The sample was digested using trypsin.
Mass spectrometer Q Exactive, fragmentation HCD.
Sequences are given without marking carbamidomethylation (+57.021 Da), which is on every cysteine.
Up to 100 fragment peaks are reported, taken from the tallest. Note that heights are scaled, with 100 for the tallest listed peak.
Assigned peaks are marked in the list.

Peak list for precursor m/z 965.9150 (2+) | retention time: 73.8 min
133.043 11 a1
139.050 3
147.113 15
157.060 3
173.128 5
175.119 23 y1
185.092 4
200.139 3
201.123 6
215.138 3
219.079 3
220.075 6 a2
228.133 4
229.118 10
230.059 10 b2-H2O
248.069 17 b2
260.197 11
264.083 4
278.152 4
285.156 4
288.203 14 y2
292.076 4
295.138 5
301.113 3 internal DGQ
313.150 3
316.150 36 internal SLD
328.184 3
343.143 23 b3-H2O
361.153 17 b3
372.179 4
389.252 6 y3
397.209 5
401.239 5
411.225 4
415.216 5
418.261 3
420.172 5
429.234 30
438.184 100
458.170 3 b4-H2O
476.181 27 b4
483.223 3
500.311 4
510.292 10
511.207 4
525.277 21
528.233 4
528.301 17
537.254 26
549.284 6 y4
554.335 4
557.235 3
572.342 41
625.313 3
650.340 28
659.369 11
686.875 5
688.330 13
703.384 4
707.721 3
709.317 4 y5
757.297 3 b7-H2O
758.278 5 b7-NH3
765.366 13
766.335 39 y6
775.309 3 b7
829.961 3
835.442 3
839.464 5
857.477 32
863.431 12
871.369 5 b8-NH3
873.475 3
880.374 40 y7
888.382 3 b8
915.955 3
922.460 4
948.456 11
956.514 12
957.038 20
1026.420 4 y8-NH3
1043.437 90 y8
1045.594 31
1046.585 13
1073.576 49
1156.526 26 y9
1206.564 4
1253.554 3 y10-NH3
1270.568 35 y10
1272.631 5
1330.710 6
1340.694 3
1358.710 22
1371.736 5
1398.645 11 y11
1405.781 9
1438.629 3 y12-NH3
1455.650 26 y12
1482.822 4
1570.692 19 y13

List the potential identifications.
CSLDGQNIYNGCCTLR (secure)

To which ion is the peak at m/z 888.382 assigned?
The annotation at m/z 888.382 is b8, which stands for the first 8 residues (CSLDGQNI), charge 1+.

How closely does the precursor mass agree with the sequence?
Expected m/z 965.9139; deviation +1.2 ppm.

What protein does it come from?
RRM domain-containing protein (NEMVEDRAFT_v1g96464, A7RXA3), residues 179 to 194.